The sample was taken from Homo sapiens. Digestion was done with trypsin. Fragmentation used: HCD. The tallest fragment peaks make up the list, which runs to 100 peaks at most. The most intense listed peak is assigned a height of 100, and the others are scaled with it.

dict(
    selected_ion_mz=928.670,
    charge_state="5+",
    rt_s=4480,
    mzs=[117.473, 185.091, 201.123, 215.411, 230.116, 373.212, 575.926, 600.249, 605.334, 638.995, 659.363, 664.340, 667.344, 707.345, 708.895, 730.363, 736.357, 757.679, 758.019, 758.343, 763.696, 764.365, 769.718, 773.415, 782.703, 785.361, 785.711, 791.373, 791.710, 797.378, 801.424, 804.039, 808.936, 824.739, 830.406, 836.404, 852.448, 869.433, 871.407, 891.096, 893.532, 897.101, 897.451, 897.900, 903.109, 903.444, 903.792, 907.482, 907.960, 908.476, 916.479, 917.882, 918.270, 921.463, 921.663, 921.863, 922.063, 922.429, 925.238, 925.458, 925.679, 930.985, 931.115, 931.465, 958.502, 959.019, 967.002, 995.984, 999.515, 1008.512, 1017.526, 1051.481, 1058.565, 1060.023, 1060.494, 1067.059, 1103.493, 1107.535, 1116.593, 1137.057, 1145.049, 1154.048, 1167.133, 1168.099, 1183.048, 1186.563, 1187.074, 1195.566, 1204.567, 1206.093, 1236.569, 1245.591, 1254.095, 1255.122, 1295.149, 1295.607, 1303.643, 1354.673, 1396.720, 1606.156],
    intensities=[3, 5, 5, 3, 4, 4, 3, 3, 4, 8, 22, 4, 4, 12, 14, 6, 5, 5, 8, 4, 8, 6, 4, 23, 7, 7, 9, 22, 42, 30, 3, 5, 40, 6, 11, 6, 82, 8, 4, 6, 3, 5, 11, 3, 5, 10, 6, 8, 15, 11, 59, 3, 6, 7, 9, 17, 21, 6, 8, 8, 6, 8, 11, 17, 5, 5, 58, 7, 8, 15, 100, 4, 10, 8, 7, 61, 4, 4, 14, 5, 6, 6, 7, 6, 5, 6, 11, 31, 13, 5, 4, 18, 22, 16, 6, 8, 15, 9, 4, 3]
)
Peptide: (+42.01)-KNREELDKYWSQQIEESTTVVTTQSAEVGAAETTLTELRR - 85%; or anything else - 15%
Modified residues: acetylation on the N-terminus; Elemental formula: C197H320N56O73; Matched intensity: 55%; Protein match: Keratin, type I cytoskeletal 18 (KRT18, P05783); Location: 262-301; Taxon: Homo sapiens; Precursor neutral mass: 4638.314 Da; Order not shown by the fragments: K1-E16, S17-T18, G29-R40
Interpreted peaks: 1017.526 y19²⁺; 852.448 y16²⁺; 1067.059 y20²⁺; 916.479 y17²⁺; 967.002 y18²⁺; 808.936 y15²⁺; 1195.566 b19-H2O²⁺; 773.415 y14²⁺; 1254.095 b20²⁺; 659.363 y12²⁺; 1245.591 b20-NH3²⁺; 907.960 y17-NH3²⁺; 1008.512 y19-H2O²⁺; 1303.643 b21²⁺; 708.895 y13²⁺; 1116.593 y21²⁺; 1204.567 b19²⁺; 903.444 b22³⁺ M+1; 907.482 y17-H2O²⁺; 1060.023 b16²⁺; 869.433 b21³⁺; 1167.133 y22²⁺; 1145.049 b18-H2O²⁺; 836.404 b20³⁺; 1154.048 b18²⁺; 958.502 y18-NH3²⁺; 903.109 b22³⁺; 201.123 internal TV; 1051.481 b16-NH3²⁺